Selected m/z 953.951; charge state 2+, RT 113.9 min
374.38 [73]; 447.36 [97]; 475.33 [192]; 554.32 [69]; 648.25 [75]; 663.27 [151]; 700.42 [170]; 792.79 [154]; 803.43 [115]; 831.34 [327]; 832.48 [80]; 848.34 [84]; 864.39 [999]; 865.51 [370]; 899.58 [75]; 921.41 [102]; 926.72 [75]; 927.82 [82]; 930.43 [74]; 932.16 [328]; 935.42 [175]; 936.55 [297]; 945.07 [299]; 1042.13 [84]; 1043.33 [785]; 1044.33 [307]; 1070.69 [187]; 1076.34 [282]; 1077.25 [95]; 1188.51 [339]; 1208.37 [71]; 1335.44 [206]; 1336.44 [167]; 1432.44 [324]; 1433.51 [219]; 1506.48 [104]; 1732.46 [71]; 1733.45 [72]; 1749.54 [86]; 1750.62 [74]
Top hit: [+229.1629]-GSTPQMPDWYNPER
Assignment confidence: 99%
Elemental formula: C81[13C]4H124N21[15N]O26S; Intensity explained: 68%; Cleavages seen: 8 of 13; Source protein: Lymphocyte antigen 75 (Ly75, Q60767); Location: 795-808; Protein's organism: Mus musculus; Observed mass: 1905.887 Da; Residues the ladder does not order: G1-S2, P7-D8, W9-N11, P12-E13
What each peak is:
374.38  b2
447.36  a3
475.33  b3
554.32  b4-H2O
700.42  b5
803.43  a6
831.34  b6
832.48  b6+i
864.39  y6
865.51  y6+i
945.07  precursor-H2O²⁺
1043.33  b8
1044.33  b8+i
1076.34  y8
1077.25  y8+i
1335.44  y10
1336.44  y10+i
1432.44  y11
1433.51  y11+i
1506.48  b11
1732.46  b13
1733.45  b13+i

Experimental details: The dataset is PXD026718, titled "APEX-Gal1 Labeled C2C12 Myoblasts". The biological source of the sample is Mus musculus. Peptides were produced with trypsin as the protease. Peptides were fragmented with CID and the spectra were recorded on Orbitrap Fusion. Expect fragment mass errors of up to 0.5 m/z.